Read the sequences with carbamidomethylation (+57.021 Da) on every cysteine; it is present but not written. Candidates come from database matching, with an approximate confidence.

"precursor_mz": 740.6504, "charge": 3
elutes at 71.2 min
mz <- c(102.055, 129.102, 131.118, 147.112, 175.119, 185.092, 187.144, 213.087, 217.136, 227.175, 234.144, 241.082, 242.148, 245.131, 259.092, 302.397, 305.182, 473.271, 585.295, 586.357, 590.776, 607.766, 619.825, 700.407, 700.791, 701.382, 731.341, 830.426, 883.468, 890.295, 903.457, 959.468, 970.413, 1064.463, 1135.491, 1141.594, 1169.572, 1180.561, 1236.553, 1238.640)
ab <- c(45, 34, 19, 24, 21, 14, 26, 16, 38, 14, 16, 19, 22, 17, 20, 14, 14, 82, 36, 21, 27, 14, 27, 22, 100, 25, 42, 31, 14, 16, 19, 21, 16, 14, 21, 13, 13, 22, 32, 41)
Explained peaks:
- a1, 102.055
- y1-H2O, 129.102
- y1, 147.112
- y2, 234.144
- y3, 305.182
- y5, 473.271
- y6, 586.357
- y7, 701.382
- y8, 830.426
- b8, 890.295
- y9, 959.468
Candidates:
* EGNTEEDDLEEEEDLPAASK (probable)
PTMs: none; Chemical formula: C89H138N22O44; Monoisotopic mass: 2218.9237 Da; Precursor mass error: +2.5 ppm; Share of listed intensity explained: 32%; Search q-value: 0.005; From protein: Metabotropic glutamate receptor 1 (Grm1, P97772); Protein's organism: Mus musculus; Precursor neutral mass: 2218.929 Da; Order not fixed by the main ion series: E1-D8, L9-E11, P16-A17

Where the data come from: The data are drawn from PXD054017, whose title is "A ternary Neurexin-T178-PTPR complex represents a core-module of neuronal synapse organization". Organisms in this study: Mus musculus and Rattus norvegicus. Sample details: material: brain membrane fraction; treatment: none (input membranes); method: Q Exactive HF-X, HCD top25. Digest: trypsin. Dissociation method: HCD.